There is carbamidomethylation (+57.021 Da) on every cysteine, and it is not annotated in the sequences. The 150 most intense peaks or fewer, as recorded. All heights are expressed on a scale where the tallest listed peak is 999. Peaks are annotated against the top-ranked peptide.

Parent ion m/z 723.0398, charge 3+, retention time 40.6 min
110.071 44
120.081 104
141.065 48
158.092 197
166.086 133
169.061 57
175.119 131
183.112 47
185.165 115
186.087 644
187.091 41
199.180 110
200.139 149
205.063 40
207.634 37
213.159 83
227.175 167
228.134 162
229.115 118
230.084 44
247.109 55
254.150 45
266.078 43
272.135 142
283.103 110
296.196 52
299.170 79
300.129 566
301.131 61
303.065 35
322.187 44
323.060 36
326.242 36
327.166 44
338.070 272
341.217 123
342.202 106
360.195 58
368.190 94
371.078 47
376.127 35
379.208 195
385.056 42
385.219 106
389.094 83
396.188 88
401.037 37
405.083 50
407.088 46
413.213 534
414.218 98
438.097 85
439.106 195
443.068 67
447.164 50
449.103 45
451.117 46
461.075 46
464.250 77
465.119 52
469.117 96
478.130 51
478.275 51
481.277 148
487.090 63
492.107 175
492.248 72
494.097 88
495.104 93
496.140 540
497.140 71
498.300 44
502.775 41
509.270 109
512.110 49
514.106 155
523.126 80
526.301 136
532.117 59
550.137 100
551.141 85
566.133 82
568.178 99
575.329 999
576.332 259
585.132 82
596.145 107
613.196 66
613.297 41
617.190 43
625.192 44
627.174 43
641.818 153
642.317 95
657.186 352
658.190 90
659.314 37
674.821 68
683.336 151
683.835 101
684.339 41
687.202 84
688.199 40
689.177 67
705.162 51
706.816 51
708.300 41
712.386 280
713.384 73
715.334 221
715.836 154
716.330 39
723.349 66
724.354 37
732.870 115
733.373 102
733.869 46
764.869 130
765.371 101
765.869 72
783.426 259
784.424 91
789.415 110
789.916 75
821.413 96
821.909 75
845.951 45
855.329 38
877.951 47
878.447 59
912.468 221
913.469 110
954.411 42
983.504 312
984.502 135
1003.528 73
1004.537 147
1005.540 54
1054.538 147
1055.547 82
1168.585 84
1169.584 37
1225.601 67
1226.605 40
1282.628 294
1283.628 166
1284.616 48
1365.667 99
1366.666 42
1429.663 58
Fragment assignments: 175.119 (y1 +R) | 322.187 (y2 +F) | 379.208 (y3 +G) | 478.275 (y4 +V) | 575.329 (y5 +P) | 712.386 (y6 +H) | 783.426 (y7 +A) | 912.468 (y8 +E) | 983.504 (y9 +A) | 1054.538 (y10 +A) | 1168.585 (y11 +N) | 1225.601 (y12 +G) | 1282.628 (y13 +G) | 641.818 (y13^2) | 1429.663 (y14 +M(ox)) | 715.334 (y14^2) | 764.869 (y15^2 +V) | 821.413 (y16^2 +I) | 877.951 (y17^2 +I) | 186.087 (b2 +NA) | 300.129 (b3 +N) | 413.213 (b4 +L) | 526.301 (b5 +I) | 1365.667 (y14-CH4SO) | 683.336 (y14-CH4SO^2) | 706.816 (y14-NH3^2) | 732.870 (y15-CH4SO^2) | 789.415 (y16-CH4SO^2) | 845.951 (y17-CH4SO^2) | 169.061 (b2-NH3) | 283.103 (b3-NH3) | 396.188 (b4-NH3) | 509.270 (b5-NH3) | 158.092 (a2) | 272.135 (a3) | 385.219 (a4) | 498.300 (a5) | 185.165 (internal IV-CO) | 199.180 (internal LI-CO) | 200.139 (internal NL-CO) | 205.063 (internal M(ox)G) | 213.159 (internal IV) | 227.175 (internal LI) | 228.134 (internal NL) | 247.109 (internal VM(ox)) | 254.150 (internal PVG) | 299.170 (internal ANL) | 326.242 (internal IIV) | 341.217 (internal NLI) | 360.195 (internal IVM(ox)) | 376.127 (internal M(ox)GGN) | 110.071 (imm(H)) | 120.081 (imm(F)) | 187.091 (b2 M+1) | 301.131 (b3 M+1) | 414.218 (b4 M+1) | 576.332 (y5 M+1) | 642.317 (y13^2 M+1) | 683.835 (y14-CH4SO^2 M+1) | 684.339 (y14-CH4SO^2 M+2) | 713.384 (y6 M+1) | 715.836 (y14^2 M+1) | 733.373 (y15-CH4SO^2 M+1) | 733.869 (y15-CH4SO^2 M+2) | 765.371 (y15^2 M+1) | 765.869 (y15^2 M+2) | 784.424 (y7 M+1) | 789.916 (y16-CH4SO^2 M+1) | 821.909 (y16^2 M+1) | 878.447 (y17^2 M+1) | 913.469 (y8 M+1) | 984.502 (y9 M+1) | 1055.547 (y10 M+1) | 1169.584 (y11 M+1) | 1226.605 (y12 M+1) | 1283.628 (y13 M+1) | 1366.666 (y14-CH4SO M+1)
Call: NANLIIVM(ox)GGNAAEAHPVGFR 50% or NANLLIVM(ox)GGNAAEAHPVGFR 50%
I/L variants: identical fragment masses.

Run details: enzyme=trypsin. The measurements used Q Exactive as the mass spectrometer and HCD for fragmentation.